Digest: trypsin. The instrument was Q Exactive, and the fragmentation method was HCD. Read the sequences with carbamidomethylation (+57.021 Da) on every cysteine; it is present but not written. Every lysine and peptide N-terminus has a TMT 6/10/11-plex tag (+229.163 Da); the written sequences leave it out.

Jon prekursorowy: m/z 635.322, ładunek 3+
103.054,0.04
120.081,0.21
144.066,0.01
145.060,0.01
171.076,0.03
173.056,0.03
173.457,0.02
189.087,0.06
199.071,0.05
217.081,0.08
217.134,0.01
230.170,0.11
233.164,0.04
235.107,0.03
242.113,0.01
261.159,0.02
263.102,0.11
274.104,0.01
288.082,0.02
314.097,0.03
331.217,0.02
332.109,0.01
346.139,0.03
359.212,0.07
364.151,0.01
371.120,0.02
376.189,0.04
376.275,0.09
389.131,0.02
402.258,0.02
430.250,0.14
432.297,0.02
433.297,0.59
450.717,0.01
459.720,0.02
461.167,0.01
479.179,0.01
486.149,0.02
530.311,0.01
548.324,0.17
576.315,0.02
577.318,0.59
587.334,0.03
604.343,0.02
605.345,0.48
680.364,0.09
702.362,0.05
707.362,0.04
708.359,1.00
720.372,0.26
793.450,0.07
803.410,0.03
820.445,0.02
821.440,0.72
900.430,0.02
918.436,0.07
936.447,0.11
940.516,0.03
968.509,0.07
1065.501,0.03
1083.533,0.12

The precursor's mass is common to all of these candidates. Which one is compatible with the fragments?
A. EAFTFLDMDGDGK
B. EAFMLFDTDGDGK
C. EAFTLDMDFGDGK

It's B: EAFMLFDTDGDGK. Tally of matched b and y ions: 8 for A, 13 for B and 7 for C.

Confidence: 99%
Fragment assignments: 708.359 -> b(4) | 821.440 -> b(5) | 433.297 -> y(2) | 577.318 -> b(3) | 605.345 -> y(4) | 720.372 -> y(5) | 120.081 -> immonium F | 548.324 -> y(3) | 430.250 -> b(2) | 1083.533 -> b(7) | 936.447 -> y(7) | 230.170 -> tag ion | 263.102 -> internal-FD | 680.364 -> a(4) | 376.275 -> y(1) | 217.081 -> internal-DT | 918.436 -> y(7)-18 | 968.509 -> b(6) | 359.212 -> b(1) | 793.450 -> a(5) | 189.087 -> internal-DT-28 | 199.071 -> internal-DT-18 | 702.362 -> y(5)-18 | 376.189 -> internal-LFD | 233.164 -> internal-LF-28 | 803.410 -> y(6)-18 | 587.334 -> y(4)-18 | 314.097 -> internal-DTD-18 | 235.107 -> internal-FD-28 | 346.139 -> internal-FDT-18 | 1065.501 -> y(8)-18 | 940.516 -> a(6) | 173.056 -> internal-DG | 261.159 -> internal-LF | 402.258 -> a(2) | 389.131 -> internal-DTDG | 331.217 -> a(1) | 288.082 -> internal-DGD | 459.720 -> y(7)-18^2 | 364.151 -> internal-FDT | 479.179 -> internal-FDTD | 530.311 -> y(3)-18 | 145.060 -> internal-DG-28 | 274.104 -> internal-TDG | 332.109 -> internal-DTD